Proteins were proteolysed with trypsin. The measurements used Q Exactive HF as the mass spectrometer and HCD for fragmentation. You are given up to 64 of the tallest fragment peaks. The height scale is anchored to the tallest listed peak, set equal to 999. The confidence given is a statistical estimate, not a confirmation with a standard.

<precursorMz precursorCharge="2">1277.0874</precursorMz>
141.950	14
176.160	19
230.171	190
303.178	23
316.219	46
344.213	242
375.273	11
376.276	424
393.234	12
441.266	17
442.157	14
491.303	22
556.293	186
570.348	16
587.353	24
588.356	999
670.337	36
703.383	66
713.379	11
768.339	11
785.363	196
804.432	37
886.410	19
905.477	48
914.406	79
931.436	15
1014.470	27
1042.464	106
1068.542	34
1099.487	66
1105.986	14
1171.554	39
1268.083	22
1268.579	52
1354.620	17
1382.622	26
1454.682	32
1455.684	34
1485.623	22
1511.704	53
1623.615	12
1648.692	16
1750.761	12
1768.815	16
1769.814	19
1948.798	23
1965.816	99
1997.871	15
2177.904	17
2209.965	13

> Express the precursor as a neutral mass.
Result 2552.160 Da; calc: (m/z − 1.00728) × 2.

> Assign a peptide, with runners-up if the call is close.
(tmt)-NPDNDEQGPWCYTTDPDK(tmt)
Match confidence: 99%

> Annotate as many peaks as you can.
tag ion = 230.171, a1 = 316.219, b1 = 344.213, y1 = 376.276, b2 = 441.266, internal PDND = 442.157, y2 = 491.303, b3 = 556.293, y3-H2O = 570.348, y3 = 588.356, b4 = 670.337, y4 = 703.383, b5-NH3 = 768.339, b5 = 785.363, y5 = 804.432, a6 = 886.410, y6 = 905.477, b6 = 914.406, a7 = 1014.470, b7 = 1042.464, y7 = 1068.542, b8 = 1099.487, y8 = 1171.554, precursor-H2O^2+ = 1268.083, precursor-NH3^2+ = 1268.579, a10 = 1354.620, b10 = 1382.622, y10 = 1454.682, y10 13C = 1455.684, b11 = 1485.623, y11 = 1511.704, b12 = 1648.692, y13 = 1768.815, y13 13C = 1769.814, b15-NH3 = 1948.798, b15 = 1965.816, y15 = 1997.871, b17 = 2177.904, y17 = 2209.965

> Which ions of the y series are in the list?
y1, y2, y3, y4, y5, y6, y7, y8, y10, y11, y13, y15 and y17.

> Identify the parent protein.
Plasminogen (Plg, P20918), residues 154 to 171.

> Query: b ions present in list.
b1, b2, b3, b4, b5, b6, b7, b8, b10, b11, b12, b15 and b17.

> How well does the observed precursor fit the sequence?
The error is +2.8 ppm relative to the theoretical m/z of 1277.0838.